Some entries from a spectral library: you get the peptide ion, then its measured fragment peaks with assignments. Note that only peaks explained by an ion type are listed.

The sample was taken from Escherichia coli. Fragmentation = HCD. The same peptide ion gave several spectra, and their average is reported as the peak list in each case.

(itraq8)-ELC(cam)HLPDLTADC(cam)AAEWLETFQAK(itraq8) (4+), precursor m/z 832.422
#1 (101.072 9) <Imm-Q>
#2 (102.056 10) <Imm-E>
#3 (110.072 18) <Imm-H>
#4 (133.044 8) <Imm-C(cam)>
#5 (159.093 100) <Imm-W>
#6 (201.089 7) <internal-AE>
#7 (213.089 12) <internal-PD>
#8 (215.141 4) <internal-LT>
#9 (221.130 9) <internal-TF-CO>
#10 (229.120 3) <internal-DL>
#11 (243.136 6) <internal-LE>
#12 (249.125 3) <internal-TF>
#13 (272.177 8) <internal-WL-CO>
#14 (276.137 5) <internal-FQ>
#15 (300.171 3) <internal-WL>
#16 (303.114 3) <internal-C(cam)AA>
#17 (305.211 8) <whole tag>
#18 (326.174 9) <internal-LPD>
#19 (344.185 8) <internal-LET>
#20 (347.105 3) <internal-ADC(cam)>
#21 (422.720 11) <b4 2+>
#22 (429.216 3) <internal-EWL>
#23 (434.256 10) <b1>
#24 (451.318 34) <y1>
#25 (479.262 6) <b5 2+>
#26 (522.357 35) <y2>
#27 (547.345 6) <b2>
#28 (585.303 9) <b7 2+>
#29 (613.287 6) <internal-PDLTAD>
#30 (632.401 5) <y3-H2O>
#31 (633.391 11) <y3-NH3>
#32 (641.845 9) <b8 2+>
#33 (650.418 14) <y3>
#34 (683.365 10) <b9-H2O 2+>
#35 (692.371 6) <b9 2+>
#36 (707.371 10) <b3>
#37 (718.882 4) <b10-H2O 2+>
#38 (727.888 5) <b10 2+>
#39 (785.402 16) <b11 2+>
#40 (797.487 13) <y4>
#41 (816.434 6) <a4>
#42 (844.437 14) <b4>
#43 (865.417 12) <b12 2+>
#44 (898.534 10) <y5>
#45 (900.936 14) <b13 2+>
#46 (929.516 6) <a5>
#47 (936.454 18) <b14 2+>
#48 (957.518 26) <b5>
#49 (1000.977 22) <b15 2+>
#50 (1027.581 9) <y6>
#51 (1140.666 4) <y7>
#52 (1169.593 4) <b7>
#53 (1282.686 3) <b8>
#54 (1569.792 3) <b11>
Estimated confidence: high

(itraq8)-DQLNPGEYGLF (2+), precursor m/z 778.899
#1 (101.072 3) <Imm-Q>
#2 (102.056 10) <Imm-E>
#3 (136.076 57) <Imm-Y>
#4 (166.087 17) <y1>
#5 (279.172 10) <y2>
#6 (284.125 50) <internal-PGE>
#7 (305.211 8) <whole tag>
#8 (334.178 3) <internal-YGL>
#9 (350.133 3) <internal-GEY>
#10 (420.237 16) <b1>
#11 (447.190 5) <internal-PGEY>
#12 (504.211 11) <internal-PGEYG>
#13 (548.298 16) <b2>
#14 (617.294 3) <internal-PGEYGL>
#15 (661.385 20) <b3>
#16 (662.377 4) <b3 iso1>
#17 (747.432 3) <a4>
#18 (775.425 100) <b4>
#19 (782.370 8) <y7>
#20 (929.488 3) <b6>
#21 (1058.544 34) <b7>
#22 (1221.596 4) <b8>
#23 (1278.625 20) <b9>
Estimated confidence: high

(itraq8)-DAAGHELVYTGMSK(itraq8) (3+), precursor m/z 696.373
#1 (102.055 3) <Imm-E>
#2 (104.053 2) <Imm-M>
#3 (110.072 44) <Imm-H>
#4 (136.076 7) <Imm-Y>
#5 (213.160 1) <internal-LV>
#6 (243.135 2) <internal-EL>
#7 (267.109 2) <internal-HE>
#8 (305.210 9) <whole tag>
#9 (378.700 41) <b5 2+>
#10 (420.238 10) <b1>
#11 (443.221 100) <b6 2+>
#12 (451.316 11) <y1>
#13 (491.274 3) <b2>
#14 (499.763 43) <b7 2+>
#15 (538.348 10) <y2>
#16 (549.298 11) <b8 2+>
#17 (562.312 6) <b3>
#18 (619.334 23) <b4>
#19 (669.389 4) <y3>
#20 (726.411 11) <y4>
#21 (728.399 3) <a5>
#22 (756.391 4) <b5>
#23 (827.456 10) <y5>
#24 (885.435 3) <b6>
#25 (990.524 12) <y6>
#26 (1089.585 3) <y7>
Estimated confidence: high

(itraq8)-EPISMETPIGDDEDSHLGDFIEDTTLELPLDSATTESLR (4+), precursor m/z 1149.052
#1 (102.056 6) <Imm-E>
#2 (104.054 7) <Imm-M>
#3 (110.073 7) <Imm-H>
#4 (175.121 11) <y1>
#5 (183.151 27) <internal-PI-CO>
#6 (187.146 7) <internal-TL-CO>
#7 (197.130 2) <internal-TL-H2O>
#8 (199.073 2) <internal-DT-H2O>
#9 (211.146 11) <internal-PI>
#10 (215.141 8) <internal-TL>
#11 (217.083 2) <internal-DT>
#12 (219.081 2) <internal-SM>
#13 (227.067 3) <internal-DE-H2O>
#14 (243.136 10) <internal-IE>
#15 (245.078 3) <internal-DE>
#16 (261.092 2) <internal-ME>
#17 (280.168 3) <internal-PIS-H2O>
#18 (298.178 3) <internal-PIS>
#19 (305.212 3) <whole tag>
#20 (326.173 10) <internal-PLD>
#21 (344.184 3) <internal-TLE>
#22 (348.125 2) <internal-SME>
#23 (375.238 9) <y3>
#24 (383.198 2) <internal-PIGD>
#25 (406.262 3) <a1>
#26 (413.206 4) <internal-PLDS>
#27 (434.256 69) <b1>
#28 (484.245 2) <internal-PLDSA>
#29 (504.281 3) <y4>
#30 (531.310 2) <b2>
#31 (537.780 3) <y10-H2O 2+>
#32 (546.784 5) <y10 2+>
#33 (558.261 2) <internal-PISME>
#34 (586.305 4) <y11-H2O 2+>
#35 (595.312 13) <y11 2+>
#36 (605.332 5) <y5>
#37 (616.400 3) <a3>
#38 (644.396 13) <b3>
#39 (651.856 3) <y12 2+>
#40 (659.313 2) <internal-PISMET>
#41 (706.379 8) <y6>
#42 (713.418 5) <b4-H2O>
#43 (731.427 10) <b4>
#44 (777.417 6) <y7>
#45 (862.473 7) <b5>
#46 (865.454 9) <y16-NH3 2+>
#47 (979.478 18) <y9>
#48 (991.513 14) <b6>
#49 (1075.551 4) <y10-NH3>
#50 (1086.014 2) <b17 2+>
#51 (1092.562 27) <b7>
#52 (1171.607 6) <b8-H2O>
#53 (1172.042 6) <b19 2+>
#54 (1189.618 100) <b8>
#55 (1245.584 6) <b20 2+>
#56 (1302.136 5) <b21 2+>
#57 (1366.650 4) <b22 2+>
#58 (1424.156 3) <b23 2+>
#59 (1431.754 10) <y13>
#60 (1516.204 3) <b25-H2O 2+>
#61 (1516.714 6) <b25-H2O 2+ iso1>
#62 (1544.826 3) <y14>
Estimated confidence: high

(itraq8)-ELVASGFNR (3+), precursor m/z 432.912
#1 (102.056 8) <Imm-E>
#2 (158.093 13) <y1-NH3>
#3 (175.120 52) <y1>
#4 (272.136 21) <y2-NH3>
#5 (289.163 9) <y2>
#6 (305.210 24) <whole tag>
#7 (406.259 21) <a1>
#8 (493.254 42) <y4>
#9 (519.345 21) <a2>
#10 (529.326 3) <b2-H2O>
#11 (547.340 100) <b2>
#12 (580.288 50) <y5>
#13 (633.312 8) <y6-H2O>
#14 (646.406 21) <b3>
#15 (651.324 65) <y6>
Estimated confidence: high

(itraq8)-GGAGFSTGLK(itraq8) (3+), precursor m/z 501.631
#1 (282.704 4) <y2 2+>
#2 (305.211 18) <whole tag>
#3 (362.232 15) <b1>
#4 (391.260 3) <a2>
#5 (419.255 31) <b2>
#6 (451.317 95) <y1>
#7 (462.297 15) <a3>
#8 (490.293 35) <b3>
#9 (519.317 6) <a4>
#10 (547.314 100) <b4>
#11 (564.403 16) <y2>
#12 (621.425 25) <y3>
#13 (666.388 19) <a5>
#14 (694.383 23) <b5>
#15 (722.473 7) <y4>
#16 (753.422 3) <a6>
#17 (763.404 12) <b6-H2O>
#18 (781.414 6) <b6>
#19 (809.505 4) <y5>
#20 (921.468 3) <b8-H2O>
#21 (939.487 7) <b8>
Estimated confidence: high